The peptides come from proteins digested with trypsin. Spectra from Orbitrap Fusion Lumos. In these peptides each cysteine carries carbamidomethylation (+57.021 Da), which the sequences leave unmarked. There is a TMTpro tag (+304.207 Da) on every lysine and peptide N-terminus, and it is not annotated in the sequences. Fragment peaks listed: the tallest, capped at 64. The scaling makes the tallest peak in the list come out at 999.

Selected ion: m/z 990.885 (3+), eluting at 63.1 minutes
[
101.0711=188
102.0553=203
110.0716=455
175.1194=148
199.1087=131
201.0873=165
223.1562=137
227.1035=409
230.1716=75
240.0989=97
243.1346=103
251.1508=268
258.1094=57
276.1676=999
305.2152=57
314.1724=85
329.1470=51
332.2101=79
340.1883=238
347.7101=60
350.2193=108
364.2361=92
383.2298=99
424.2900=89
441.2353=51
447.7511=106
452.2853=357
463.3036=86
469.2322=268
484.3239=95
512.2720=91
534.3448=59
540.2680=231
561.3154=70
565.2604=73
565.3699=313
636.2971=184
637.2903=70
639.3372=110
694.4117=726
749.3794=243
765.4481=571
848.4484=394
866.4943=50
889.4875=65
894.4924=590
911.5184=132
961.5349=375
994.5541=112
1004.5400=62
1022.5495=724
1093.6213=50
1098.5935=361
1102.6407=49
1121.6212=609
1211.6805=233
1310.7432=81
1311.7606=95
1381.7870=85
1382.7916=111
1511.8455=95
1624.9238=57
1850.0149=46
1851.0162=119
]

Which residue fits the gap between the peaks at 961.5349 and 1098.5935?
For a gap of 137.0586, the match is histidine (H), with residue mass 137.0589.

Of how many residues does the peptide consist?
It contains 24 residues.

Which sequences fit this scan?
FIEAEQVPELEAVLHLVIASSDTR [0.90]

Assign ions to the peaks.
101.0711 (imm. Q) | 102.0553 (imm. E) | 110.0716 (imm. H) | 175.1194 (y1) | 199.1087 (int(PE-CO)) | 201.0873 (int(EA)) | 223.1562 (int(LH-CO)) | 227.1035 (int(PE)) | 240.0989 (int(EQ-H2O)) | 243.1346 (int(IE)) | 251.1508 (int(LH)) | 258.1094 (int(EQ)) | 276.1676 (y2) | 305.2152 (intact tag) | 314.1724 (int(IEA)) | 329.1470 (int(AEQ)) | 340.1883 (int(PEL)) | 350.2193 (int(VLH)) | 364.2361 (int(LHL)) | 424.2900 (a1) | 452.2853 (b1) | 463.3036 (int(VLHL)) | 469.2322 (int(PELE)) | 540.2680 (int(PELEA)) | 565.2604 (y5) | 565.3699 (b2) | 636.2971 (y6) | 639.3372 (int(PELEAV)) | 694.4117 (b3) | 749.3794 (y7) | 765.4481 (b4) | 848.4484 (y8) | 866.4943 (a5) | 894.4924 (b5) | 961.5349 (y9) | 994.5541 (a6) | 1004.5400 (b6-H2O) | 1022.5495 (b6) | 1093.6213 (a7) | 1098.5935 (y10) | 1121.6212 (b7) | 1211.6805 (y11) | 1310.7432 (y12) | 1381.7870 (y13) | 1382.7916 (y13 13C) | 1850.0149 (y17)

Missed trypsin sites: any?
There are none.

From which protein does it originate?
Proteasome adapter and scaffold protein ECM29 (Ecpas, Q6PDI5), residues 245 to 268.